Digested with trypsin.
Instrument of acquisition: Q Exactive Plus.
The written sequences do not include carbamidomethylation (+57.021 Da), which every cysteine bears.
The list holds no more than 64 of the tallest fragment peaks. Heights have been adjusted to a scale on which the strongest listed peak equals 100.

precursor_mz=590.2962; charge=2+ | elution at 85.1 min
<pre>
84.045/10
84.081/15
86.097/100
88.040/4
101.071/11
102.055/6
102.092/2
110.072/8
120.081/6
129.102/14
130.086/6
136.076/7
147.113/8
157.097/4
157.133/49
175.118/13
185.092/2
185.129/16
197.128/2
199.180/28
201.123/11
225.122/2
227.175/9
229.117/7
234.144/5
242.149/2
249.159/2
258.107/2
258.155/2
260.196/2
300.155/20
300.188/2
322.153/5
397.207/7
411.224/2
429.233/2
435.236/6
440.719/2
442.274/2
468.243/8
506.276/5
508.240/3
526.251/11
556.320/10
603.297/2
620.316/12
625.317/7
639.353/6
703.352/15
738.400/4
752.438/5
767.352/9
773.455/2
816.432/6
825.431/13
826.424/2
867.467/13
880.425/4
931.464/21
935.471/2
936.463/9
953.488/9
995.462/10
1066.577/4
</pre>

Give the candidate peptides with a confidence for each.
AIDLM[Oxidation]NALM[Oxidation]R, probability 99%

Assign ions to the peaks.
ion	m/z
imm(L/I)	86.097
a2	157.133
y8-CH4SO	931.464
b3	300.155
b2	185.129
y6-CH4SO	703.352
y1	175.118
y5	620.316
int. ID-CO	201.123
y5-CH4SO	556.320
y8	995.462
y6	767.352
int. ID	229.117
y7-CH4SO	816.432
y3	435.236
y4	506.276
y2	322.153
y7	880.425
imm(D)	88.040
y4-CH4SO	442.274
y7^2	440.719
y5-NH3	603.297
y2-CH4SO	258.155
Probable second peptide in the scan: ILQSLVEYSK/2 at m/z 590.33, with y1 147.113, b2 227.175, y2 234.144, y3 397.207, y4 526.251, y5 625.317, y6 738.400, y7 825.431, y8 953.488, y9 1066.577